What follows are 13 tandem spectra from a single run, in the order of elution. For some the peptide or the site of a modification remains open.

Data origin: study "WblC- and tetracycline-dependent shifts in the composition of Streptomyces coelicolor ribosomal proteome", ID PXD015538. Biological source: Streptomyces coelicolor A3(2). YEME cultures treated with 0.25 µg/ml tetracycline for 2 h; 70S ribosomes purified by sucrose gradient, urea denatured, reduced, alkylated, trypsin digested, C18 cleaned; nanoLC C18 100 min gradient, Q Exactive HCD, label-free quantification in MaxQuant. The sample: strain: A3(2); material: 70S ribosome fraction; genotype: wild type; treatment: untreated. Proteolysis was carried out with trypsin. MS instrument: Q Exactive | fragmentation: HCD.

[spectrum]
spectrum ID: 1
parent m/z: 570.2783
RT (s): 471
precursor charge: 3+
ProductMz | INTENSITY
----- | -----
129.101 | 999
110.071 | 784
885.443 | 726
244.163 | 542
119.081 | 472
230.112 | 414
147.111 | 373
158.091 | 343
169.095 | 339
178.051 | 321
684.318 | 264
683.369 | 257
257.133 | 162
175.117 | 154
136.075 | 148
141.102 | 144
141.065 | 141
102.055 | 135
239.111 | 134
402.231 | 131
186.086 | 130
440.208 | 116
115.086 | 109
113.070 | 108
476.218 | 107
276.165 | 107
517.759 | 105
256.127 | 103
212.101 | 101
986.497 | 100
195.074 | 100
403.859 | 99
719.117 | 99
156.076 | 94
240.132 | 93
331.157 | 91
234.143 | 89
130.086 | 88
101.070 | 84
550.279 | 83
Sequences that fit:
#1 TQTPSAHTPAQGQASAR (confidence 0.90)
Error: -9.2 ppm | Protein's organism: Streptomyces coelicolor | Neutral mass: 1707.813 Da
Annotated peaks:
110.071,H immonium
885.443,y(9)
230.112,b(2)
158.091,y(1)-NH3
175.117,y(1)
256.127,int(PSA)
212.101,b(2)-H2O
986.497,y(10)
331.157,b(3)
101.070,Q immonium

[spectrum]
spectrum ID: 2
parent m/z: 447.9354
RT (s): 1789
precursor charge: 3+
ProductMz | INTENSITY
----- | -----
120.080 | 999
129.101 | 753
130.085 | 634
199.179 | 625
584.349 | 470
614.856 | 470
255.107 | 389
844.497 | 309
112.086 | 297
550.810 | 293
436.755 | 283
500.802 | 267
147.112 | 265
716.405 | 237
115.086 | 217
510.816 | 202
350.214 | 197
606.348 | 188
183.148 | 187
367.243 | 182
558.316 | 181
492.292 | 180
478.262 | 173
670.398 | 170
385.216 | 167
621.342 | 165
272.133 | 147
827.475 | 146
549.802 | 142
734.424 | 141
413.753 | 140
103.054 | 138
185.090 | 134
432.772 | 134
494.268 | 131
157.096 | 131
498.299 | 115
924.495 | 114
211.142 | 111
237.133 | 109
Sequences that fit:
#1 LIDRPLRPSFK (confidence 0.99)
Error: -6.3 ppm | Protein's organism: Streptomyces coelicolor | Neutral mass: 1340.784 Da
Annotated peaks:
120.080,F immonium
129.101,y(1)-H2O
130.085,y(1)-NH3
199.179,a(2)
614.856,y(10)++
844.497,y(7)
112.086,R-NH3 immonium
500.802,y(8)++
147.112,y(1)
606.348,y(10)-NH3++
183.148,int(PL-CO)
367.243,int(RPL)
558.316,y(9)++
492.292,y(8)-NH3++
478.262,y(4)
385.216,int(IDR)
272.133,int(DR)
827.475,y(7)-NH3
549.802,y(9)-NH3++
185.090,int(PS)
432.772,b(7)++
157.096,int(PS-CO)
498.299,b(4)
211.142,int(PL)

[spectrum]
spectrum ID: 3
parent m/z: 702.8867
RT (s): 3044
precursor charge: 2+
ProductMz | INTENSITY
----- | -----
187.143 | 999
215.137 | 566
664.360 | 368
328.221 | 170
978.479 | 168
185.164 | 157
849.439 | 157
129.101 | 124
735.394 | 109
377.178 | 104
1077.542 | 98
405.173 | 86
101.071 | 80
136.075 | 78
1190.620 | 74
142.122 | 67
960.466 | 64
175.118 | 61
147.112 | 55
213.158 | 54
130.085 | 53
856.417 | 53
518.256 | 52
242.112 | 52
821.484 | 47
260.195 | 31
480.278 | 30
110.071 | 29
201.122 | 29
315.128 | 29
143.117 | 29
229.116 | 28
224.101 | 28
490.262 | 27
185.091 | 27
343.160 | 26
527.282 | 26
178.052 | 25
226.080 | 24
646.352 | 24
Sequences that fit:
#1 TILVENAPSGYLK (confidence 0.99)
Error: -5.1 ppm | Protein's organism: Streptomyces coelicolor | Neutral mass: 1403.759 Da
Annotated peaks:
187.143,a(2)
215.137,b(2)
664.360,y(6)
328.221,b(3)
978.479,y(9)
185.164,int(LV-CO)
849.439,y(8)
129.101,y(1)-H2O
735.394,y(7)
1077.542,y(10)
405.173,int(PSGY)
136.075,Y immonium
1190.620,y(11)
960.466,y(9)-H2O
147.112,y(1)
213.158,int(LV)
130.085,y(1)-NH3
518.256,int(PSGYL)
242.112,int(PSG)
260.195,y(2)
480.278,y(4)
201.122,int(VE-CO)
315.128,int(ENA)
229.116,int(VE)
224.101,int(PSG-H2O)
185.091,int(PS)
343.160,int(VEN)
646.352,y(6)-H2O

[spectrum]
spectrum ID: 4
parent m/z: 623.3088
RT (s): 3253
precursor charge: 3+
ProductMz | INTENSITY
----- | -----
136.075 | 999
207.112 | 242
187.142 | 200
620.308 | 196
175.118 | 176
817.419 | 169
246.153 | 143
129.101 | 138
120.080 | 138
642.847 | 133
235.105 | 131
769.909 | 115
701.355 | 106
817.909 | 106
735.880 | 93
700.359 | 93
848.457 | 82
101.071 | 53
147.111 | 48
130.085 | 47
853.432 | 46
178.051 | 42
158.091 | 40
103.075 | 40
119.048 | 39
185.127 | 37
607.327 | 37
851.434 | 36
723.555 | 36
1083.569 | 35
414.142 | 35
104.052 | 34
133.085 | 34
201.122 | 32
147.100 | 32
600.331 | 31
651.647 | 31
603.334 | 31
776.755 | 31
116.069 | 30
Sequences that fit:
#1 YAYADALLAAGREQEAR (confidence 0.90)
Error: -9.5 ppm | Protein's organism: Streptomyces coelicolor | Neutral mass: 1866.905 Da
Annotated peaks:
136.075,Y immonium
207.112,a(2)
175.118,y(1)
817.419,y(15)++
246.153,y(2)
642.847,y(12)++
235.105,b(2)
735.880,y(14)++
700.359,y(13)++
101.071,Q immonium
158.091,y(1)-NH3
185.127,int(AL)
607.327,y(11)++

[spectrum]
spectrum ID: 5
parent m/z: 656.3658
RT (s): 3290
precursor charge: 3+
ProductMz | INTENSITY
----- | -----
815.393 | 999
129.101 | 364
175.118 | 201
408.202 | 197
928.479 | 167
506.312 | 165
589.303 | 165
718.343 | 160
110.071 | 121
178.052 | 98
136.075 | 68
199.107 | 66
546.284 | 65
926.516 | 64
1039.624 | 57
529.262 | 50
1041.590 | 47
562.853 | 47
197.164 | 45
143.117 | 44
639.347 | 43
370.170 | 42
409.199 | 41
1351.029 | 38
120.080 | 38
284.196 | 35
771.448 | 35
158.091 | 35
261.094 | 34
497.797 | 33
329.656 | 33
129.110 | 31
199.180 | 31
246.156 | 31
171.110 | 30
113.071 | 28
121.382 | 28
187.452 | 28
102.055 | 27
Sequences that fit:
#1 KGDDIKVGLLLPENQTAR (confidence 0.90)
Error: -4.7 ppm | Protein's organism: Streptomyces coelicolor | Neutral mass: 1966.076 Da
Annotated peaks:
815.393,y(7)
175.118,y(1)
408.202,y(7)++
928.479,y(8)
589.303,y(5)
718.343,y(6)
926.516,b(9)
1039.624,b(10)
529.262,b(5)
143.117,int(GL-CO)
639.347,b(6)-H2O
284.196,int(GLL)
158.091,y(1)-NH3
246.156,y(2)
171.110,int(GL)
102.055,E immonium

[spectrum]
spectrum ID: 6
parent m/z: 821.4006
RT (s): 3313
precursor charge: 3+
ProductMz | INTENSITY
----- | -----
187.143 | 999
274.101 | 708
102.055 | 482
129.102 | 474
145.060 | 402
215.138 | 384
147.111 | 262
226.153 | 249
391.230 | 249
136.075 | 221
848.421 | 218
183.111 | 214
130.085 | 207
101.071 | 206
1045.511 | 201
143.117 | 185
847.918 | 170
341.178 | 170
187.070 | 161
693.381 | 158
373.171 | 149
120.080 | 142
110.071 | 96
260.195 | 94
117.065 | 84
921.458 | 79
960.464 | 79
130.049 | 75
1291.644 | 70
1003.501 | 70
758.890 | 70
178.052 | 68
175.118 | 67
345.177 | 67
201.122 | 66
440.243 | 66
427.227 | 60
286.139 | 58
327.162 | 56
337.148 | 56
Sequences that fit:
#1 SGEVGLSDSNPKFADDAELQAAIK (confidence 0.90)
Error: -7.0 ppm | Protein's organism: Streptomyces coelicolor | Neutral mass: 2461.180 Da
Annotated peaks:
274.101,b(3)
102.055,E immonium
129.102,y(1)-H2O
145.060,b(2)
147.111,y(1)
130.085,y(1)-NH3
101.071,Q immonium
1045.511,y(20)++
373.171,b(4)
120.080,F immonium
260.195,y(2)
117.065,a(2)
960.464,y(18)++
1291.644,y(12)
345.177,a(4)
427.227,int(SNPK)
286.139,int(GEV)

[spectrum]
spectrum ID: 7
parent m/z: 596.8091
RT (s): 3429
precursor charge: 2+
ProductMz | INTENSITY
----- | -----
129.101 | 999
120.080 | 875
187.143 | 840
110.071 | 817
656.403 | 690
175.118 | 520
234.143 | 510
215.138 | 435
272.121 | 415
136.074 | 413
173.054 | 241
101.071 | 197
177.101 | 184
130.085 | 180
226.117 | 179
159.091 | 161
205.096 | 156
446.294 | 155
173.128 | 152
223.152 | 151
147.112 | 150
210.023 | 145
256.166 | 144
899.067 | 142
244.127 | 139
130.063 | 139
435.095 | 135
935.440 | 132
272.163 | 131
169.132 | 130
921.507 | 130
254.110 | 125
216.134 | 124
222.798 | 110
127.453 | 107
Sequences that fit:
#1 DGVGFDGVVLSK (confidence 0.90)
Error: -8.3 ppm | Protein's organism: Streptomyces coelicolor | Neutral mass: 1191.604 Da
Annotated peaks:
129.101,y(1)-H2O
120.080,F immonium
234.143,y(2)
272.121,b(3)
173.054,b(2)
130.085,y(1)-NH3
446.294,y(4)
147.112,y(1)
256.166,int(GVV)
244.127,a(3)
254.110,b(3)-H2O
216.134,y(2)-H2O

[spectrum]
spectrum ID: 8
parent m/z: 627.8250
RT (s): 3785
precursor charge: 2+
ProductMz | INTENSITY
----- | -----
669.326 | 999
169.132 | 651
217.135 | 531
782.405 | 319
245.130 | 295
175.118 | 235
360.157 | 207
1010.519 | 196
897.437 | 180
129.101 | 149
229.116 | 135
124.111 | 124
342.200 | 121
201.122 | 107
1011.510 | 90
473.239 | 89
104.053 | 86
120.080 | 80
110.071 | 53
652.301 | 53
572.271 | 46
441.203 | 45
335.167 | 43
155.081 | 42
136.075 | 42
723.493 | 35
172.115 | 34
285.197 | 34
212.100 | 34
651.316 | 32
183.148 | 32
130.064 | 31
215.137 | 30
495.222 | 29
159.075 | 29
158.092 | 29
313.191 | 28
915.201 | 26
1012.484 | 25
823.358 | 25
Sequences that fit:
#1 LMLDLPGGPGER (confidence 0.99)
Error: -6.7 ppm | Protein's organism: Streptomyces coelicolor | Neutral mass: 1253.635 Da
Annotated peaks:
669.326,y(7)
217.135,a(2)
782.405,y(8)
245.130,b(2)
175.118,y(1)
360.157,int(MLD)
1010.519,y(10)
897.437,y(9)
229.116,int(LD)
342.200,int(LDL)
201.122,int(LD-CO)
473.239,b(4)
104.053,M immonium
652.301,y(7)-NH3
572.271,y(6)
441.203,y(4)-NH3
335.167,y(7)++
155.081,int(PG)
212.100,int(PGG)
651.316,y(7)-H2O
158.092,y(1)-NH3

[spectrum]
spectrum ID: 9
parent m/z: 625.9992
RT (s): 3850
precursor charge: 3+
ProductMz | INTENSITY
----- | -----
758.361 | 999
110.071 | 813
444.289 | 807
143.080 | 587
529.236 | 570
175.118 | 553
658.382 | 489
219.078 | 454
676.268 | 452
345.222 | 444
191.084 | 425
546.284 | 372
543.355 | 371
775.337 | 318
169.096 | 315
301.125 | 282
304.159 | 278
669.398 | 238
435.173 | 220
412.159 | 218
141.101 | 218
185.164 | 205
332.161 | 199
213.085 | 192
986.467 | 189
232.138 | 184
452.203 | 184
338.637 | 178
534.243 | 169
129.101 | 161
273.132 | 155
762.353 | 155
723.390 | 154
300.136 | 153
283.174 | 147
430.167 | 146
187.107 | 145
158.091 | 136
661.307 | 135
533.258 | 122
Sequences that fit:
#1 SMIVPAMLGHTIAVHNGK (confidence 0.60)
#2 something unlisted (confidence 0.40)
Neutral mass: 1874.976 Da
Annotated peaks:
110.071,H immonium
219.078,b(2)
191.084,a(2)
332.161,b(3)
129.101,y(1)-H2O
723.390,y(14)++
187.107,y(2)-NH3

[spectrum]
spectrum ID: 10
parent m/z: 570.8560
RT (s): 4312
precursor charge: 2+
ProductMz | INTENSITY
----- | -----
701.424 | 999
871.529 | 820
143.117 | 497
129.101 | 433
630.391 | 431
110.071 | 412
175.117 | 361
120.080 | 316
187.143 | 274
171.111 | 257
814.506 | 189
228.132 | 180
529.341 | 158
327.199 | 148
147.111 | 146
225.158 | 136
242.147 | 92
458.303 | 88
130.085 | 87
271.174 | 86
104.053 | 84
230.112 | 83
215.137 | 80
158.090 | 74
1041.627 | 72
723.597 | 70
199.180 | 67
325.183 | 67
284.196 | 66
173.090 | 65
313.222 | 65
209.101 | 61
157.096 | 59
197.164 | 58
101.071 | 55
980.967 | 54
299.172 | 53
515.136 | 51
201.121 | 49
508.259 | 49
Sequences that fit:
#1 VGIGIATAGLLR (confidence 0.99)
Error: -4.6 ppm | Protein's organism: Streptomyces coelicolor | Neutral mass: 1139.697 Da
Annotated peaks:
701.424,y(7)
871.529,y(9)
143.117,int(GI-CO)
129.101,a(2)
630.391,y(6)
175.117,y(1)
171.111,int(GI)
814.506,y(8)
228.132,int(GIG)
529.341,y(5)
327.199,b(4)
242.147,int(GIA)
458.303,y(4)
271.174,y(2)-NH3
230.112,int(TAG)
158.090,y(1)-NH3
1041.627,y(11)
284.196,int(IGI)
173.090,int(AT)
157.096,b(2)

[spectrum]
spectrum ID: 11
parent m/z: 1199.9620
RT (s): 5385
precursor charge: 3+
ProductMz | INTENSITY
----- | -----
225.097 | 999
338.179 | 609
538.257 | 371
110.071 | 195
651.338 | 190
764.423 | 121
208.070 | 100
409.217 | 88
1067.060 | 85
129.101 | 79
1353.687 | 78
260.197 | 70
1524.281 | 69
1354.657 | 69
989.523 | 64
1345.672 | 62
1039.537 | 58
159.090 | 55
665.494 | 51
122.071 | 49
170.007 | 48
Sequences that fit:
#1 SHIAEILQQEGFITGWKTEDAEVGKNLTLELK (confidence 0.90)
Error: -2.3 ppm | Protein's organism: Streptomyces coelicolor | Neutral mass: 3596.864 Da
Annotated peaks:
225.097,b(2)
338.179,b(3)
538.257,b(5)
110.071,H immonium
651.338,b(6)
764.423,b(7)
409.217,b(4)
129.101,y(1)-H2O
260.197,y(2)
159.090,W immonium

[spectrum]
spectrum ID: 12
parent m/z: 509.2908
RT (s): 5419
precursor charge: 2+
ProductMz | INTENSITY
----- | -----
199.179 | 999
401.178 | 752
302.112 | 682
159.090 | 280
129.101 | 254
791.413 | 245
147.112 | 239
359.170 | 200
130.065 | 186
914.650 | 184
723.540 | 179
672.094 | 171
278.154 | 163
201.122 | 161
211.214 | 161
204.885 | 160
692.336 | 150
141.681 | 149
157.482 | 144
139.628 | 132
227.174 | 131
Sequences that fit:
#1 LLVWDIMK (confidence 0.99)
Error: -5.7 ppm | Protein's organism: Streptomyces coelicolor | Neutral mass: 1016.567 Da
Annotated peaks:
199.179,a(2)
401.178,int(VWD)
159.090,W immonium
129.101,y(1)-H2O
791.413,y(6)
147.112,y(1)
278.154,y(2)
692.336,y(5)
227.174,b(2)

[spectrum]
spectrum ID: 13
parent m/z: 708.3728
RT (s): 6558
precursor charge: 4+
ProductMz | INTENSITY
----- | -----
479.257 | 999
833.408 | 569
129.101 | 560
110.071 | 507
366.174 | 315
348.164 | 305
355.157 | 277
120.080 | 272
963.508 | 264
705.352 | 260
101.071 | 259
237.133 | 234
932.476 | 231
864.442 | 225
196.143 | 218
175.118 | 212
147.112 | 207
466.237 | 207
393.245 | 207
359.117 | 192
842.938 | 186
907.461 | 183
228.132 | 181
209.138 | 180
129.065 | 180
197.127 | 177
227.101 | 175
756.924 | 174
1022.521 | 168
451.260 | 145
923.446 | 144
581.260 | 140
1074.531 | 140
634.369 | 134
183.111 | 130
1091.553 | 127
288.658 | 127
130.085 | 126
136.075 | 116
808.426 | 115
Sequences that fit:
#1 M(ox)KIILTHEVSGLGAAGDVVDVKDGYAR (confidence 0.60)
#2 something unlisted (confidence 0.40)
Neutral mass: 2829.462 Da
Annotated peaks:
110.071,H immonium
175.118,y(1)
466.237,y(4)
1022.521,y(9)
923.446,y(8)
581.260,y(5)
136.075,Y immonium
808.426,y(7)